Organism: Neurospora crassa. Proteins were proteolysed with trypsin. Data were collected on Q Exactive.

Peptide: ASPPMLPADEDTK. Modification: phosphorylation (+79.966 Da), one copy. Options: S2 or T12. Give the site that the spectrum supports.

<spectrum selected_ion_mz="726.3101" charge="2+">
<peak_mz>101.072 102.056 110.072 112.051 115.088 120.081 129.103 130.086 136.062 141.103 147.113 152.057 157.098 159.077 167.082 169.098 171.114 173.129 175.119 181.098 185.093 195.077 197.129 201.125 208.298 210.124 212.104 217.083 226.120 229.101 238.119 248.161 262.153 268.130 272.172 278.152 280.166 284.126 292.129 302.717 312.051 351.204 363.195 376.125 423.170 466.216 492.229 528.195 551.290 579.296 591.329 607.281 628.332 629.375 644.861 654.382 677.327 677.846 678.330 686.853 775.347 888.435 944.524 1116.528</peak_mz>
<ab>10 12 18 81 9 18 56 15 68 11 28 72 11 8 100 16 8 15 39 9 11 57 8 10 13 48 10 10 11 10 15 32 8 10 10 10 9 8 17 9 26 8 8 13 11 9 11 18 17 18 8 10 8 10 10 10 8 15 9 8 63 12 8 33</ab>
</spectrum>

It sits on S2: AS(+79.97)PPMLPADEDTK. A fit to y(2) at 248.161, y(7) at 775.347 and y(10) at 1116.528 is obtained with S2 and not with T12.

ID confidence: confident, 99%
Fragment annotation: 775.347 y(7), 129.103 y(1)-H2O, 1116.528 y(10), 248.161 y(2), 147.113 y(1), 579.296 b(6)-H3PO4, 528.195 int PADED, 130.086 y(1)-NH3, 238.119 b(3)-H3PO4, 888.435 y(8), 102.056 E immonium, 492.229 y(4), 466.216 b(5)-H3PO4, 284.126 int PAD, 677.327 precursor-H3PO4²⁺